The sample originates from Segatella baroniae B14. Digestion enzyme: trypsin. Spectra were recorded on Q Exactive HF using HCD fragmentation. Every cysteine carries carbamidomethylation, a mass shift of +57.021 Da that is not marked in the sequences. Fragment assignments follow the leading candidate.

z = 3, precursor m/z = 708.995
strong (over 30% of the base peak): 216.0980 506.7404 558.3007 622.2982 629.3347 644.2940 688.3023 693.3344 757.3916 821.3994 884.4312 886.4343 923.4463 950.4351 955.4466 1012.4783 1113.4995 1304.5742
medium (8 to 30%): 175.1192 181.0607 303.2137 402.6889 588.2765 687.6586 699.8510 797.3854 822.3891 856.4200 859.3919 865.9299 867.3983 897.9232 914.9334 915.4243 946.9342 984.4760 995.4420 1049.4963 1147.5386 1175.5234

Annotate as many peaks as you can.
y2 +RK 303.2137 | y5 +GM[+15.9949]D 622.2982 | y6 +A 693.3344 | y7 +Q 821.3994 | y8 +E 950.4351 | y9 +Y 1113.4995 | y13^2+ 797.3854 | y15^2+ +NS 897.9232 | y16^2+ +D 955.4466 | b2 +SQ 216.0980 | b6 688.3023 | b8 +PV 884.4312 | b9 +Q 1012.4783 | b9^2+ 506.7404 | b10^2+ +Y 588.2765 | b11 +E 1304.5742 | y5-CH4SO 558.3007 | y6-CH4SO 629.3347 | y7-CH4SO 757.3916 | y7-NH3^2+ 402.6889 | y8-CH4SO 886.4343 | y9-CH4SO 1049.4963 | y15-CH4SO^2+ 865.9299 | y16-CH4SO^2+ 923.4463 | y16-NH3^2+ 946.9342 | b8-NH3 867.3983 | b9-NH3 995.4420 | b11-NH3^2+ 644.2940 | prec-CH4SO^3+ 687.6586

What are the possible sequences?
SQDNSRPVQYEQAGM[+15.9949]DRK (confidence 99%)

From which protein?
Beta-galactosidase (PBR_1723, D8DW02), residues 498 to 515.